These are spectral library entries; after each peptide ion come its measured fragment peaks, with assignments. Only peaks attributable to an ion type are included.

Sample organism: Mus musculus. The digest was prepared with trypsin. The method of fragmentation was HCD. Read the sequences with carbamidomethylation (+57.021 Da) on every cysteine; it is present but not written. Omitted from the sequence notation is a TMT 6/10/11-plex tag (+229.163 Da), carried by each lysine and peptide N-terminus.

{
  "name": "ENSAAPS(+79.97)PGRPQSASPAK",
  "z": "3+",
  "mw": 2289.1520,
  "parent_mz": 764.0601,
  "peaks": [[731.4008,100.0,"prec-H3PO4^3"],[662.8834,42.6,"y11^2"],[702.3655,27.6,"b5"],[230.1712,22.2,"intact tag"],[589.8120,19.0,"b10-H3PO4^2"],[631.3259,15.6,"b4"],[1014.5760,15.0,"y8"],[560.2900,11.2,"b3"],[745.9204,6.3,"y13-H3PO4^2"],[544.3684,6.0,"y3"],[376.2754,5.6,"y1"],[868.4346,5.5,"b7-H3PO4"],[359.2144,4.7,"b1"],[789.4636,4.5,"y6"],[603.3289,4.3,"a4"],[674.3661,4.3,"a5"]]
}
Assignment confidence: 0.99

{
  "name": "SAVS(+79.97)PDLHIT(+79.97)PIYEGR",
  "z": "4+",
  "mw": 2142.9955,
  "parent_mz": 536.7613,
  "peaks": [[110.0719,100.0,"Imm-H"],[524.2476,74.4,"y4"],[136.0760,44.9,"Imm-Y"],[232.1409,43.2,"y2"],[388.2395,41.2,"b2"],[881.4937,31.1,"b7-H3PO4"],[361.1837,29.4,"y3"],[768.4097,26.8,"b6-H3PO4"],[183.1496,22.7,"internal PI-CO"],[734.3841,16.5,"y6"],[509.7812,15.9,"b8-H3PO4^2"],[175.1193,14.9,"y1"],[556.3304,14.8,"b4-H3PO4"],[360.2448,14.0,"a2"],[251.1508,13.3,"internal LH"],[317.2027,12.5,"b1"],[158.0927,11.5,"y1-NH3"],[265.1180,9.1,"internal YE-CO"],[230.1704,8.0,"intact tag"],[637.3319,7.9,"y5"],[215.1144,7.2,"y2-NH3"],[102.0557,6.8,"Imm-E"],[343.1726,6.2,"y3-H2O"],[487.3089,6.1,"b3"],[930.5012,6.1,"y8-H3PO4"],[817.4190,6.0,"y7-H3PO4"],[293.1140,5.8,"internal YE"],[181.0973,5.4,"y3^2"],[112.0876,5.2,"Imm-R-NH3"],[211.1446,4.7,"internal PI"],[223.1554,2.7,"internal LH-CO"]]
}
Assignment confidence: 0.99

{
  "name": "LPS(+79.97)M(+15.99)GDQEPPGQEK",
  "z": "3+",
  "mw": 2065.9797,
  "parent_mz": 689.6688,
  "peaks": [[442.7570,100.0,"y6^2"],[230.1709,62.2,"intact tag"],[787.4537,57.7,"y5"],[343.2554,55.0,"b1"],[394.2307,51.3,"y5^2"],[376.2765,36.4,"y1"],[884.5073,32.7,"y6"],[505.3205,32.5,"y2"],[308.1876,13.0,"y3-H2O^2"],[101.0717,12.3,"Imm-Q"],[155.0819,12.2,"internal PG"],[102.0558,11.9,"Imm-E"],[283.1407,10.8,"internal PGQ"],[315.2605,10.3,"a1"],[633.3787,9.8,"y3"],[385.7168,9.8,"y5-NH3^2"],[828.4136,8.8,"b6-H3PO4"],[673.3754,7.5,"y4-NH3"],[656.3638,5.0,"b4-H3PO4"],[258.1090,4.6,"internal QE"],[509.3306,4.2,"b3-H3PO4"],[616.3530,3.9,"y3-NH3"],[1085.5189,3.8,"b8-H3PO4"],[770.4294,3.2,"y5-NH3"],[252.1357,3.2,"internal PPG"],[926.3914,3.1,"b6"],[227.1031,3.0,"internal EP"],[199.1087,2.7,"internal EP-CO"],[195.1135,2.6,"internal PP"]]
}
Assignment confidence: 0.99